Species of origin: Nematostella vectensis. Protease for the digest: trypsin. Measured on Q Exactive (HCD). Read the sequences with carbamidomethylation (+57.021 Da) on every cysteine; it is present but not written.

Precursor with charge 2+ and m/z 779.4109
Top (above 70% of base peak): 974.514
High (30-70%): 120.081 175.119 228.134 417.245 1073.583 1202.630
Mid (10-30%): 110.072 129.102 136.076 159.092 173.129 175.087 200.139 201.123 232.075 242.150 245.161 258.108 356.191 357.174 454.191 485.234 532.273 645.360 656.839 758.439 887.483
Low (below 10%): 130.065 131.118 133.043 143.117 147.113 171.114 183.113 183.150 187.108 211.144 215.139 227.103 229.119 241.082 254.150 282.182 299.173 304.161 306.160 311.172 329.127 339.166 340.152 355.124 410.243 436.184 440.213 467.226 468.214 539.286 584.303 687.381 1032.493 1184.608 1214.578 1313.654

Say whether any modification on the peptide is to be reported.
Nope.

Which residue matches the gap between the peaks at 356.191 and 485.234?
Observed difference: 129.043. Matching residue: glutamate (E). Residue mass: 129.043.

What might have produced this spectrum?
GGLQEVSELLDLER 0.99

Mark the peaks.
175.119 is y1 | 304.161 is y2 | 417.245 is y3 | 532.273 is y4 | 645.360 is y5 | 758.439 is y6 | 887.483 is y7 | 974.514 is y8 | 1073.583 is y9 | 1202.630 is y10 | 228.134 is b3 | 356.191 is b4 | 485.234 is b5 | 584.303 is b6 | 1184.608 is y10-H2O | 1313.654 is y11-NH3 | 656.839 is y11-H2O^2 | 339.166 is b4-NH3 | 467.226 is b5-H2O | 200.139 is a3 | 143.117 is int. GL-CO | 171.114 is int. GL | 187.108 is int. VS | 201.123 is int. EV-CO | 229.119 is int. EV | 242.150 is int. LQ | 258.108 is int. QE | 299.173 is int. GLQ | 357.174 is int. QEV

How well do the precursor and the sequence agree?
We calculate m/z 779.4096, so the error is +1.7 ppm.

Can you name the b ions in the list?
b3, b4, b5 and b6.

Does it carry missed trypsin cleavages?
None present.